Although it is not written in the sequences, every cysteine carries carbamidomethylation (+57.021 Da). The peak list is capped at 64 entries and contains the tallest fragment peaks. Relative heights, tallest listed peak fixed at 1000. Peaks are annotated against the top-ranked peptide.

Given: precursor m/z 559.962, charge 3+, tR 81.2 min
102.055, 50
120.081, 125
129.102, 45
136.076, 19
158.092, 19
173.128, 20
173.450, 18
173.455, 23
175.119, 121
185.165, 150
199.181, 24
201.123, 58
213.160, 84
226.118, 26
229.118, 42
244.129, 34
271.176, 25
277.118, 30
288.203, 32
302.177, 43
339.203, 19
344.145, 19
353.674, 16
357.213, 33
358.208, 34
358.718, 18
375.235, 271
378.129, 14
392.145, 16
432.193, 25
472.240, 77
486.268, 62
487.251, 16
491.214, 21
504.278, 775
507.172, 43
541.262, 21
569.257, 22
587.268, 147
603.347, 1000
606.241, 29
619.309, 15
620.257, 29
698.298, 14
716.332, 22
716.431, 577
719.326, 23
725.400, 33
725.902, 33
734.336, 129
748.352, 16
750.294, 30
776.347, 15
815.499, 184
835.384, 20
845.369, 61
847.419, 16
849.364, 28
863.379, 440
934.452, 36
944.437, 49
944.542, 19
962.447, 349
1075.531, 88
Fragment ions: 102.06 -> Imm-E, 120.08 -> Imm-F, 158.09 -> y1-NH3, 173.13 -> SL-CO internal, 175.12 -> y1, 185.17 -> VL-CO internal, 201.12 -> SL internal, 213.16 -> VL internal, 226.12 -> b2-H2O, 229.12 -> ID internal, 244.13 -> b2, 271.18 -> y2-NH3, 277.12 -> FE internal, 288.20 -> y2, 302.18 -> y5++, 339.20 -> b3-H2O, 344.15 -> IDD internal, 357.21 -> b3, 358.21 -> y3-NH3, 358.72 -> y6++, 375.24 -> y3, 378.13 -> DDF internal, 392.15 -> DFE internal, 432.19 -> b7++, 472.24 -> b4, 486.27 -> y4-H2O, 487.25 -> y4-NH3, 491.21 -> IDDF internal, 504.28 -> y4, 507.17 -> DDFE internal, 569.26 -> b5-H2O, 587.27 -> b5, 603.35 -> y5, 716.33 -> b6-H2O, 716.43 -> y6, 734.34 -> b6, 815.50 -> y7, 835.38 -> a7, 845.37 -> b7-H2O, 863.38 -> b7, 934.45 -> a8, 944.44 -> b8-H2O, 944.54 -> y8, 962.45 -> b8, 1075.53 -> b9
Leading candidate: DKIDDFEVLVESLR
Confidence in the match: firm
Alternative assignments: none in contention
Modifications: none; Chemical formula: C74H120N18O26; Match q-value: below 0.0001; Protein: Heat shock protein HspR (hspR, A0AA86DYH5); Position in protein: 80-93; Protein's organism: Sulfurospirillum multivorans

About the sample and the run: Species in the dataset: Sulfurospirillum multivorans and Sulfurospirillum cavolei NBRC 109482. Proteolysis: trypsin. Instrument: Orbitrap Fusion; fragmentation: HCD.